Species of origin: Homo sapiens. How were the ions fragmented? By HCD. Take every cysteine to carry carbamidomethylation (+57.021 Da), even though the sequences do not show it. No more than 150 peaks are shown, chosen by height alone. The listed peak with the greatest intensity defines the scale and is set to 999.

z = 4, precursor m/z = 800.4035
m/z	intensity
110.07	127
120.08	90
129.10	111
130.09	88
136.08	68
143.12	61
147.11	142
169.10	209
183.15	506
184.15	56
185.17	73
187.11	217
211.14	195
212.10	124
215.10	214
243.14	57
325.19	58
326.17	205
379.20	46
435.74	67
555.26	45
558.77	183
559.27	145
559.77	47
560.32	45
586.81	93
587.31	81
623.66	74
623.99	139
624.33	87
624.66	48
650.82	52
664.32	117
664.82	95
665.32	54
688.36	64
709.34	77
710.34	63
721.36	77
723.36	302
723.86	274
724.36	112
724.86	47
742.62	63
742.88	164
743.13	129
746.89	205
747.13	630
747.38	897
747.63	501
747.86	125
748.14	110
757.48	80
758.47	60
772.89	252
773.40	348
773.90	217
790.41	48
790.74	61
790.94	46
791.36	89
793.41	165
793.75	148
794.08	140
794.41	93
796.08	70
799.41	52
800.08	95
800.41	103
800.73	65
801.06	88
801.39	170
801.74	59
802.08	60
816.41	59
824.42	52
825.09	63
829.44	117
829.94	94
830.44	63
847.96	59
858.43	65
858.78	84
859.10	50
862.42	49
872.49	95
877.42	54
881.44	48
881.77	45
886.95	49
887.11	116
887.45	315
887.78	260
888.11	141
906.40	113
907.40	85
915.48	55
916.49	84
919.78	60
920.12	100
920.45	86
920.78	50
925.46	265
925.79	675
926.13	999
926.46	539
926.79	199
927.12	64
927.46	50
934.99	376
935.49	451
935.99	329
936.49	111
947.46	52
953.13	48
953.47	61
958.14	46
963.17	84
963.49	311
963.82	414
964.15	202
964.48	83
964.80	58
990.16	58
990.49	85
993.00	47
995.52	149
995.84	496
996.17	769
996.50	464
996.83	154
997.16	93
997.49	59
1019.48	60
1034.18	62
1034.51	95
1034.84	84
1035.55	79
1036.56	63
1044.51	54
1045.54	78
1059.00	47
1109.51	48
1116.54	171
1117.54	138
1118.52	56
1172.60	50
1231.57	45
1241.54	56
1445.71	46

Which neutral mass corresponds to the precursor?
The neutral mass is 3197.585 Da, from (m/z − 1.00728) × 4.

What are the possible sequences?
VDPLDSTSRIMDPNIVGSEHYDVARGVQK, confident

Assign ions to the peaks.
Imm-H 110.07; y1-H2O 129.10; y1-NH3 130.09; Imm-Y 136.08; y1 147.11; a2 187.11; b2 215.10; internal-PNI 325.19; internal-DPL 326.17; y10++ 586.81; y10++ iso1 587.31; y17+++ 623.66; y17+++ iso1 623.99; y17+++ iso2 624.33; b7-H2O 710.34; y13++ 723.36; y13++ iso1 723.86; y13++ iso2 724.36; y13++ iso3 724.86; y14++ 772.89; y14++ iso1 773.40; y14++ iso2 773.90; y22+++ 824.42; y15++ 829.44; y15++ iso1 829.94; y15++ iso2 830.44; y8 872.49; y24+++ 887.11; y25+++ 925.46; y25+++ iso1 925.79; y25+++ iso2 926.13; y25+++ iso3 926.46; y17++ 934.99; y17++ iso1 935.49; y17++ iso2 935.99; y17++ iso3 936.49; y26+++ 963.17; y27+++ 995.52; y27+++ iso1 995.84; y27+++ iso2 996.17; y27+++ iso3 996.50; y9 1035.55; y9 iso1 1036.56; y10 1172.60; y13 1445.71

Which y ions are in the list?
y1, y8, y9, y10, y13, y14, y15, y17, y22, y24, y25, y26 and y27.

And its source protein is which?
ATP synthase F(1) complex subunit beta, mitochondrial (ATP5F1B, P06576), residues 398 to 426.